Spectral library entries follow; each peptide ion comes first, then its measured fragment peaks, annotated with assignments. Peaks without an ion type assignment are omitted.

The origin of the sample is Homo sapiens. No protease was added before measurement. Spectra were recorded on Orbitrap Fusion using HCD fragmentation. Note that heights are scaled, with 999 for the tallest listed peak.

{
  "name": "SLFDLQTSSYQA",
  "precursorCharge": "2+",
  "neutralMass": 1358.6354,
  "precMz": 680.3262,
  "peaks": [[101.071, 179, "imm Q"], [120.081, 734, "imm F"], [136.075, 999, "imm Y"], [173.128, 844, "a2+"], [200.103, 355, "y2-H2O+"], [201.087, 254, "y2-NH3+"], [201.123, 520, "b2+"], [218.113, 329, "y2+"], [229.118, 140, "int. DL"], [263.103, 136, "int. FD"], [292.129, 178, "int. YQ"], [364.152, 110, "y3-NH3+"], [376.187, 114, "int. LFD"], [379.163, 106, "int. SYQ"], [381.177, 121, "y3+"], [463.219, 194, "b4+"], [468.209, 148, "y4+"], [555.241, 134, "y5+"], [558.295, 118, "b5-H2O+"], [576.303, 360, "b5+"], [656.289, 481, "y6+"], [671.318, 263, "parent-H2O++"], [704.361, 664, "b6+"], [784.347, 367, "y7+"], [805.410, 323, "b7+"], [892.441, 164, "b8+"], [961.466, 142, "b9-H2O+"], [1124.529, 131, "b10-H2O+"]]
}
Confidence in the match: firm

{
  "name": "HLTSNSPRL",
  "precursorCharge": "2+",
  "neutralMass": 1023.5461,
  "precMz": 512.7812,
  "peaks": [[86.096, 113, "imm L/I"], [87.055, 43, "imm N"], [110.071, 950, "imm H"], [132.102, 24, "y1+"], [202.082, 29, "int. SN"], [223.155, 503, "a2+"], [251.150, 519, "b2+"], [271.176, 65, "y2-NH3+"], [352.198, 43, "b3+"], [368.229, 110, "y3-NH3+"], [385.255, 48, "y3+"], [447.232, 26, "b8++"], [455.261, 24, "y4-NH3+"], [503.773, 129, "parent-H2O++"], [586.332, 39, "y5+"], [673.362, 125, "y6+"], [756.400, 84, "y7-H2O+"], [774.409, 999, "y7+"], [869.481, 34, "y8-H2O+"], [887.493, 346, "y8+"]]
}
Confidence in the match: firm

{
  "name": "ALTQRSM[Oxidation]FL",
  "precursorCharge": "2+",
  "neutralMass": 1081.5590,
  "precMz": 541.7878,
  "peaks": [[84.044, 82, "imm Q-NH3"], [86.096, 999, "imm L/I"], [101.071, 36, "imm Q"], [120.081, 528, "imm F"], [132.102, 108, "y1+"], [157.134, 748, "a2+"], [185.129, 360, "b2+"], [230.114, 56, "int. TQ"], [235.075, 78, "int. SM[Oxidation]"], [279.171, 221, "y2+"], [286.177, 56, "b3+"], [386.215, 47, "int. TQR"], [393.700, 33, "b7-H2O++"], [417.725, 37, "y7-CH4SO++"], [449.727, 242, "y7++"], [467.236, 55, "b8-H2O++"], [476.240, 258, "b8++"], [509.787, 103, "parent-CH4SO++"], [513.239, 36, "y4+"], [532.782, 603, "parent-H2O++"], [570.337, 103, "b5+"], [605.342, 56, "y5-CH4SO+"], [629.374, 34, "a6+"], [657.367, 64, "b6+"], [669.340, 132, "y5+"], [733.398, 123, "y6-CH4SO+"], [740.406, 50, "b7-CH4SO+"], [797.398, 238, "y6+"], [804.403, 328, "b7+"], [834.447, 480, "y7-CH4SO+"], [898.446, 776, "y7+"], [923.475, 35, "a8+"], [951.468, 90, "b8+"]]
}
Confidence in the match: firm

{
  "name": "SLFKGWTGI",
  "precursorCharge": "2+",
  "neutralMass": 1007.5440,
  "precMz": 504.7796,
  "peaks": [[84.081, 170, "imm K-NH3"], [86.096, 999, "imm L/I"], [120.081, 570, "imm F"], [132.102, 281, "y1+"], [159.076, 35, "int. TG"], [171.113, 48, "y2-H2O+"], [173.128, 762, "a2+"], [189.123, 421, "y2+"], [201.124, 314, "b2+"], [233.165, 162, "int. LF-CO"], [244.109, 37, "int. GW"], [261.160, 94, "int. LF"], [276.171, 56, "int. FK"], [290.171, 89, "y3+"], [495.771, 49, "parent-H2O++"], [661.367, 88, "y6+"], [719.385, 81, "b6+"], [790.426, 31, "y7-H2O+"], [802.417, 70, "b7-H2O+"], [808.435, 629, "y7+"], [820.435, 145, "b7+"], [877.456, 145, "b8+"]]
}
Confidence in the match: firm

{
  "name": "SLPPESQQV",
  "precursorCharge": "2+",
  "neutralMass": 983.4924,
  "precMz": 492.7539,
  "peaks": [[84.044, 444, "imm E-H2O"], [86.096, 336, "imm L/I"], [101.071, 201, "imm Q"], [102.055, 70, "imm E"], [118.086, 349, "y1+"], [173.128, 999, "a2+"], [183.113, 160, "b2-H2O+"], [195.113, 77, "int. PP"], [199.107, 51, "int. PE-CO"], [201.123, 481, "b2+"], [216.098, 52, "int. SQ"], [227.103, 114, "int. PE"], [228.134, 138, "y2-H2O+"], [229.118, 227, "y2-NH3+"], [246.145, 127, "y2+"], [296.125, 52, "int. PES-H2O"], [298.176, 56, "b3+"], [314.135, 82, "int. PES"], [324.155, 256, "int. PPE"], [411.187, 174, "int. PPES"], [442.193, 52, "int. PESQ"], [461.236, 71, "y4+"], [524.272, 74, "b5+"], [539.246, 321, "int. PPESQ"], [667.304, 422, "int. PPESQQ"], [687.330, 144, "y6+"], [739.362, 165, "b7+"], [767.357, 124, "y7-NH3+"], [784.383, 865, "y7+"], [867.421, 183, "b8+"]]
}
Confidence in the match: firm